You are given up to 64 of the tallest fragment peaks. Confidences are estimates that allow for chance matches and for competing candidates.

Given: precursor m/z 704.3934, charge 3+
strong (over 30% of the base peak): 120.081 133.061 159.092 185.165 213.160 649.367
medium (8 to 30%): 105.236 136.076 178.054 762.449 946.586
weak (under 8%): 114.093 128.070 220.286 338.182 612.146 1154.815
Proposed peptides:
  VLFPADHNSALALLPTIYR | 90%
Molecular formula: C99H155N25O26
Monoisotopic mass: 2110.1575 Da
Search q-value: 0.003
Observed mass: 2110.158 Da
Order not fixed by the main ion series: V1-L2, F3-L13, P15-I17, Y18-R19
Annotated peaks:
ion	m/z
F immonium	120.081
Y immonium	136.076
a2	185.165
b2	213.160
y2	338.182
y5	649.367
y6	762.449

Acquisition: Enzyme used for proteolysis: trypsin. Data were collected on Orbitrap Fusion. Fragments with a clear isotope pattern were recalculated as singly charged ions.